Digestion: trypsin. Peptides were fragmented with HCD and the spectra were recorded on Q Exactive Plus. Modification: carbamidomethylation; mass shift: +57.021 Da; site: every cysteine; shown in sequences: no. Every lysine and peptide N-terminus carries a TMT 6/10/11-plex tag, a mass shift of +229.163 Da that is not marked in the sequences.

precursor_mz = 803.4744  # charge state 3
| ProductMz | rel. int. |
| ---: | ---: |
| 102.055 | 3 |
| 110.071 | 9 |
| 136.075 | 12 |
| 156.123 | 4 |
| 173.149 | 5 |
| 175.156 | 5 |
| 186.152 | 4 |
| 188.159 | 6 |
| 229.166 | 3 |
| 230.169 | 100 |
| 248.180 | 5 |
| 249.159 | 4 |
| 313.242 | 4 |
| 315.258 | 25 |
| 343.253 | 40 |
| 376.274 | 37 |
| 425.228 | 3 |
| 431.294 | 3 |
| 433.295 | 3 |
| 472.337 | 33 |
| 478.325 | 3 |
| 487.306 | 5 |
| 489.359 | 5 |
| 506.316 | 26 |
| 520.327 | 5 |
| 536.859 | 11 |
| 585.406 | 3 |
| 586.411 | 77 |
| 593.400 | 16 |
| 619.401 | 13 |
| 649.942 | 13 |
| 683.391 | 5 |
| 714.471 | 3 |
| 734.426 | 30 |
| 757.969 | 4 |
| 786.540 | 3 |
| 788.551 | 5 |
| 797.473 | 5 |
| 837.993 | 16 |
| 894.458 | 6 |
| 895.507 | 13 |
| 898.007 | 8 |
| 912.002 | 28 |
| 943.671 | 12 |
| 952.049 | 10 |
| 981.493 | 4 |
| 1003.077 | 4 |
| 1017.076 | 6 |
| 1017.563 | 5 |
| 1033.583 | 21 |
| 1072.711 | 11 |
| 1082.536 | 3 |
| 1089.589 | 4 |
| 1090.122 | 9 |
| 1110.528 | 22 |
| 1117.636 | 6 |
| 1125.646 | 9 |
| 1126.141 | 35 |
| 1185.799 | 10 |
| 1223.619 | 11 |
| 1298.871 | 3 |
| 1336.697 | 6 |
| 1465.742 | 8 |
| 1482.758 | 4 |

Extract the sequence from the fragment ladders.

A precursor at m/z 803.4744 with charge 3+ means a neutral mass of 2407.401 Da.

y series from the C-terminal end, starting value H2O + H+ (19.018):
y1 376.274: +357.256 = K(+229.16)
y2 489.359: +113.085 = L/I
y3 586.411: +97.052 = P
y4 943.671: +357.260 = K(+229.16)
y5 1072.711: +129.040 = E
y6 1185.799: +113.088 = L/I
y7 1298.871: +113.072 = L/I
From the last y ion up to MH+: 1109.54 = residues not identified by this step

b-ion ladder, read starting at the N-terminus, from a single proton (1.007):
b1 343.253: +342.246 = L/I with the terminal +229.16
b2 506.316: +163.063 = Y
b3 619.401: +113.085 = L/I
b4 734.426: +115.025 = D
b5 894.458: +160.032 = C(+57.02)
b6 981.493: +87.035 = S
b7 1110.528: +129.035 = E
b8 1223.619: +113.091 = L/I
b9 1336.697: +113.078 = L/I
b10 1465.742: +129.045 = E

The spectrum is assigned to IYIDCSEILEKPIK, calculated mass 2407.401 Da. Caveat: nothing in these steps tells L from I.

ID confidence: high, 99%
Annotation: 376.274 is y1; 489.359 is y2; 586.411 is y3; 943.671 is y4; 472.337 is y4^2+; 1072.711 is y5; 536.859 is y5^2+; 1185.799 is y6; 593.400 is y6^2+; 1298.871 is y7; 649.942 is y7^2+; 837.993 is y10^2+; 895.507 is y11^2+; 952.049 is y12^2+; 1033.583 is y13^2+; 343.253 is b1; 506.316 is b2; 619.401 is b3; 734.426 is b4; 894.458 is b5; 981.493 is b6; 1110.528 is b7; 1223.619 is b8; 1336.697 is b9; 1465.742 is b10; 912.002 is b11^2+; 1017.076 is b13^2+; 315.258 is a1; 478.325 is a2; 1082.536 is a7; 797.473 is parent-H2O^3+; 487.306 is internal-EK; 102.055 is immonium E; 136.075 is immonium Y; 230.169 is intact tag